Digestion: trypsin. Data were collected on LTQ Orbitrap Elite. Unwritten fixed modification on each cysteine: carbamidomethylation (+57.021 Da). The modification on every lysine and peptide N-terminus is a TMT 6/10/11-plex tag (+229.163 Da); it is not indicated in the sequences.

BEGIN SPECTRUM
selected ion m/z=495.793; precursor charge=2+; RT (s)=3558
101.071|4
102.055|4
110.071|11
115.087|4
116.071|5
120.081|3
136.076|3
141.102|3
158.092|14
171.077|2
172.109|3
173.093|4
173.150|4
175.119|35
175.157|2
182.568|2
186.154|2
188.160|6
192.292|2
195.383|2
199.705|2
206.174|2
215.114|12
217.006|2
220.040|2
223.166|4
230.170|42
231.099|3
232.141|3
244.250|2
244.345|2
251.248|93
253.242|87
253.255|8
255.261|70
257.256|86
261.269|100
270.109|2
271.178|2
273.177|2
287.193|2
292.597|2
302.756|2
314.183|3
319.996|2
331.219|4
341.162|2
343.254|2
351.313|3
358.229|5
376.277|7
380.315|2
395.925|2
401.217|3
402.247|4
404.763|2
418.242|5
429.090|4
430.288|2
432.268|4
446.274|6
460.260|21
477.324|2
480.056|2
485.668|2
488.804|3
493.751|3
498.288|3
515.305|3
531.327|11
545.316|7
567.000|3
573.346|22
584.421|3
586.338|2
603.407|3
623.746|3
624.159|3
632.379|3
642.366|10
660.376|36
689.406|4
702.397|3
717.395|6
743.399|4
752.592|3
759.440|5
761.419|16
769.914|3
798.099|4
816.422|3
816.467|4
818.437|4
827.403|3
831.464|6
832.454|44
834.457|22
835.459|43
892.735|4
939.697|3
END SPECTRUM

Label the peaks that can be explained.
y_1 +R at 175.119 | y_2 +G at 232.141 | y_4 +SV at 418.242 | y_5 +I at 531.327 | b_1 +T at 331.219 | b_2 +E at 460.260 | b_3 +I at 573.346 | b_4 +S at 660.376 | b_5 +V at 759.440 | b_6 +G at 816.467 | y_1-NH3 at 158.092 | y_2-NH3 at 215.114 | y_3-NH3 at 314.183 | y_4-NH3 at 401.217 | b_4-H2O at 642.366 | a_2 at 432.268 | a_4 at 632.379 | E immonium at 102.055 | whole tag at 230.170

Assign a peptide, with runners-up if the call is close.
* TEISVGR [90%]

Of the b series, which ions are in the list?
b1, b2, b3, b4, b5 and b6.

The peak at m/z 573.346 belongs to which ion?
What appears at m/z 573.346 is b_3, namely the first 3 residues (TEI), charge 1+.